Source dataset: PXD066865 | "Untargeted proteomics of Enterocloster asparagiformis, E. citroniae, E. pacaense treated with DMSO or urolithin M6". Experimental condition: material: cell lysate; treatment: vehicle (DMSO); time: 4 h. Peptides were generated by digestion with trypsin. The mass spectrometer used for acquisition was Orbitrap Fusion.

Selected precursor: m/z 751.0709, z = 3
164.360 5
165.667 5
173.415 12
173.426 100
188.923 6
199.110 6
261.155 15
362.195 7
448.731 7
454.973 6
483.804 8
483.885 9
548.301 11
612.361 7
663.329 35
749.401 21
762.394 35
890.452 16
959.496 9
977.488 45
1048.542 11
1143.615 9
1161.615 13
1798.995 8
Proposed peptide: GVGFFQIPTTLLSQVDSSIGGK - probable
Modified residues: none | Chemical formula: C102H163N25O32 | Mass error: +0.6 ppm | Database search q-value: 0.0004 | Residues whose order the peaks leave open: G1-I7, P8-T10, S17-I19, G20-K22
Matched peaks:
* 261.16 = y3
* 548.30 = y6
* 663.33 = y7
* 749.40 = b7
* 762.39 = y8
* 890.45 = y9
* 977.49 = y10
* 1048.54 = b10
* 1143.62 = b11-H2O
* 1161.62 = b11